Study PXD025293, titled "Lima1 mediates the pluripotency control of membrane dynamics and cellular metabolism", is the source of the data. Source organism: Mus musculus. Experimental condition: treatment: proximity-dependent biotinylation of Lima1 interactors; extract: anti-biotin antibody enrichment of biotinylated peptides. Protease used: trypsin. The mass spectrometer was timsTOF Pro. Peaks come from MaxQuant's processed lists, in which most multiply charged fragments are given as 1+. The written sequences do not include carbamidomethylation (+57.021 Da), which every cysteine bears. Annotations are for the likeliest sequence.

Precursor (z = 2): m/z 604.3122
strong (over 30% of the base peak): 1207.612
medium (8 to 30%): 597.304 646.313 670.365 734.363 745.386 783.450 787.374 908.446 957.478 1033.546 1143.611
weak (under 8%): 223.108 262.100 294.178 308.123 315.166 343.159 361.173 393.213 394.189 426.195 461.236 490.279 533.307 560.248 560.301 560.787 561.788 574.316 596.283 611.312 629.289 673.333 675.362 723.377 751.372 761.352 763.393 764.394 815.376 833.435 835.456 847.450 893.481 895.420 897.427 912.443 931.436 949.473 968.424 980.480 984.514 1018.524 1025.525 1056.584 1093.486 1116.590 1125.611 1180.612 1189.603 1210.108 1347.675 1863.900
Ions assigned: 294.18: y2+, 597.30: y5+, 734.36: y6+, 847.45: y7+, 1033.55: y9+, 560.79: y10++, 262.10: b3+, 361.17: b4+, 611.31: b6+, 815.38: b8+, 533.31: y5-CH4SO+, 670.37: y6-CH4SO+, 783.45: y7-CH4SO+, 1056.58: y10-CH4SO+, 343.16: b4-H2O+, 751.37: b8-CH4SO+, 787.37: a8+, 1207.61: precursor+
Top candidate: SSSVLHGM[Oxidation]VFK - 99%
Elemental formula: C53H86N14O16S
Mass error: +2.6 ppm
Explained intensity: 49%
Bonds covered: 8 of 10
Peptide ends: one end was not made by the enzyme
Order not fixed by the main ion series: G7-M8, F10-K11